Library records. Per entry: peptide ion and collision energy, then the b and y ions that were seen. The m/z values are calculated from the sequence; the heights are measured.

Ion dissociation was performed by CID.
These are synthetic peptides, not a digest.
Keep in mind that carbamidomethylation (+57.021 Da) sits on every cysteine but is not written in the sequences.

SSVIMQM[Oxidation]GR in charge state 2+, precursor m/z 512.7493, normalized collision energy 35
- 175.071 (I=8) <b2>
- 232.140 (I=11) <y2>
- 274.140 (I=35) <b3>
- 376.183 (I=11) <y6 2+>
- 379.176 (I=19) <y3>
- 387.224 (I=41) <b4>
- 469.233 (I=8) <y8 2+>
- 507.234 (I=46) <y4>
- 638.275 (I=100) <y5>
- 646.323 (I=5) <b6>
- 751.359 (I=86) <y6>
- 793.358 (I=14) <b7>
- 850.380 (I=14) <b8>

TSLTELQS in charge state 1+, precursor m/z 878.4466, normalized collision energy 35
- 302.171 (I=2) <b3>
- 347.193 (I=4) <y3>
- 403.219 (I=2) <b4>
- 476.235 (I=3) <y4>
- 532.261 (I=20) <b5>
- 577.283 (I=6) <y5>
- 645.345 (I=67) <b6>
- 690.367 (I=9) <y6>
- 773.404 (I=100) <b7>
- 777.399 (I=2) <y7>

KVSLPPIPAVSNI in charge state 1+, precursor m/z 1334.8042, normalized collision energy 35
- 600.335 (I=15) <y6>
- 735.476 (I=17) <b7>
- 810.472 (I=2) <y8>
- 903.566 (I=3) <b9>
- 907.525 (I=100) <y9>
- 1002.635 (I=11) <b10>
- 1020.609 (I=6) <y10>
- 1089.667 (I=5) <b11>
- 1107.641 (I=2) <y11>
- 1203.710 (I=7) <b12>

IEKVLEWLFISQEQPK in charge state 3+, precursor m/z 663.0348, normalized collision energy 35
- 243.134 (I=1) <b2>
- 244.166 (I=20) <y2>
- 358.682 (I=3) <y6 2+>
- 371.229 (I=4) <b3>
- 372.224 (I=16) <y3>
- 415.224 (I=10) <y7 2+>
- 449.755 (I=2) <b7 2+>
- 470.297 (I=3) <b4>
- 488.759 (I=15) <y8 2+>
- 501.267 (I=24) <y4>
- 506.297 (I=18) <b8 2+>
- 545.301 (I=5) <y9 2+>
- 579.832 (I=37) <b9 2+>
- 583.381 (I=6) <b5>
- 629.325 (I=20) <y5>
- 636.374 (I=43) <b10 2+>
- 638.340 (I=4) <y10 2+>
- 679.890 (I=9) <b11 2+>
- 702.862 (I=3) <y11 2+>
- 712.424 (I=6) <b6>
- 716.357 (I=54) <y6>
- 743.919 (I=23) <b12 2+>
- 759.404 (I=1) <y12 2+>
- 808.938 (I=48) <y13 2+>
- 829.441 (I=27) <y7>
- 872.985 (I=100) <y14 2+>
- 898.503 (I=7) <b7>
- 920.996 (I=4) <b15 2+>
- 976.510 (I=19) <y8>
- 1011.587 (I=14) <b8>
- 1158.656 (I=17) <b9>
- 1271.740 (I=4) <b10>
- 1358.772 (I=1) <b11>

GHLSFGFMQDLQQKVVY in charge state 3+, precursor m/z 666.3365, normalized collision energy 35
- 281.150 (I=6) <y2>
- 745.348 (I=1) <b13 2+>
- 809.396 (I=18) <b14 2+>
- 845.419 (I=1) <y14 2+>
- 858.930 (I=94) <b15 2+>
- 908.464 (I=100) <b16 2+>

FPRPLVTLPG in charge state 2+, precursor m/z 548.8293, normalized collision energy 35
- 173.092 (I=29) <y2>
- 286.176 (I=2) <y3>
- 406.245 (I=2) <b7 2+>
- 462.787 (I=26) <b8 2+>
- 511.313 (I=10) <b9 2+>
- 710.435 (I=6) <b6>
- 811.482 (I=7) <b7>
- 924.567 (I=100) <b8>

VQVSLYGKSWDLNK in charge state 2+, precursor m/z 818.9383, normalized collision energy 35
- 261.156 (I=9) <y2>
- 327.203 (I=9) <b3>
- 374.240 (I=26) <y3>
- 414.235 (I=4) <b4>
- 438.253 (I=1) <b8 2+>
- 445.740 (I=6) <y7 2+>
- 474.251 (I=2) <y8 2+>
- 481.769 (I=1) <b9 2+>
- 489.267 (I=12) <y4>
- 527.319 (I=7) <b5>
- 555.783 (I=8) <y9 2+>
- 574.809 (I=10) <b10 2+>
- 612.325 (I=4) <y10 2+>
- 632.322 (I=3) <b11 2+>
- 655.841 (I=24) <y11 2+>
- 675.346 (I=17) <y5>
- 688.864 (I=3) <b12 2+>
- 690.382 (I=13) <b6>
- 705.375 (I=72) <y12 2+>
- 745.886 (I=6) <b13 2+>
- 747.404 (I=6) <b7>
- 762.378 (I=60) <y6>
- 769.404 (I=16) <y13 2+>
- 875.499 (I=7) <b8>
- 890.473 (I=16) <y7>
- 947.495 (I=99) <y8>
- 962.531 (I=11) <b9>
- 1110.558 (I=100) <y9>
- 1148.610 (I=10) <b10>
- 1223.642 (I=24) <y10>
- 1263.637 (I=52) <b11>
- 1310.674 (I=62) <y11>
- 1376.721 (I=16) <b12>
- 1409.742 (I=42) <y12>
- 1490.764 (I=9) <b13>

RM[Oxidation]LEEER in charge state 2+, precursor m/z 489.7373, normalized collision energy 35
- 175.119 (I=21) <y1>
- 304.162 (I=100) <y2>
- 411.687 (I=9) <y6 2+>
- 417.228 (I=2) <b3>
- 433.204 (I=14) <y3>
- 546.270 (I=14) <b4>
- 562.247 (I=4) <y4>
- 675.313 (I=76) <b5>
- 804.356 (I=23) <b6>
- 822.366 (I=5) <y6>

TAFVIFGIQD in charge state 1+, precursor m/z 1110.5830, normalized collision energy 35
- 419.229 (I=2) <b4>
- 532.313 (I=6) <b5>
- 579.277 (I=20) <y5>
- 679.381 (I=17) <b6>
- 692.361 (I=12) <y6>
- 736.403 (I=30) <b7>
- 791.430 (I=3) <y7>
- 849.487 (I=100) <b8>
- 938.498 (I=5) <y8>
- 977.545 (I=31) <b9>

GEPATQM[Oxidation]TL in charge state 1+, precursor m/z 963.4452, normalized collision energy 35
- 380.185 (I=1) <y3>
- 508.244 (I=2) <y4>
- 584.267 (I=6) <b6>
- 609.291 (I=5) <y5>
- 731.303 (I=10) <b7>
- 777.381 (I=100) <y7>
- 832.351 (I=13) <b8>

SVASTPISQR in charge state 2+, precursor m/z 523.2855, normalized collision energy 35
- 175.119 (I=4) <y1>
- 187.108 (I=19) <b2>
- 258.145 (I=15) <b3>
- 300.677 (I=4) <y5 2+>
- 303.178 (I=2) <y2>
- 345.177 (I=13) <b4>
- 351.201 (I=3) <y6 2+>
- 390.210 (I=8) <y3>
- 430.235 (I=52) <y8 2+>
- 446.225 (I=18) <b5>
- 479.769 (I=2) <y9 2+>
- 503.294 (I=3) <y4>
- 600.346 (I=100) <y5>
- 656.361 (I=2) <b7>
- 701.394 (I=23) <y6>
- 788.426 (I=26) <y7>
- 859.463 (I=51) <y8>
- 871.452 (I=4) <b9>

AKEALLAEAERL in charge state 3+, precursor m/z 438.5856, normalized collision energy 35
- 200.139 (I=4) <b2>
- 200.613 (I=12) <b4 2+>
- 244.645 (I=12) <y4 2+>
- 288.203 (I=15) <y2>
- 309.166 (I=19) <y5 2+>
- 313.697 (I=15) <b6 2+>
- 344.685 (I=62) <y6 2+>
- 349.216 (I=42) <b7 2+>
- 400.219 (I=19) <b4>
- 401.227 (I=27) <y7 2+>
- 413.737 (I=46) <b8 2+>
- 417.246 (I=58) <y3>
- 449.256 (I=12) <b9 2+>
- 457.769 (I=4) <y8 2+>
- 488.283 (I=92) <y4>
- 513.303 (I=23) <b5>
- 557.809 (I=100) <y10 2+>
- 591.828 (I=73) <b11 2+>
- 617.325 (I=62) <y5>
- 626.387 (I=42) <b6>
- 688.362 (I=19) <y6>
- 697.424 (I=23) <b7>
- 826.467 (I=4) <b8>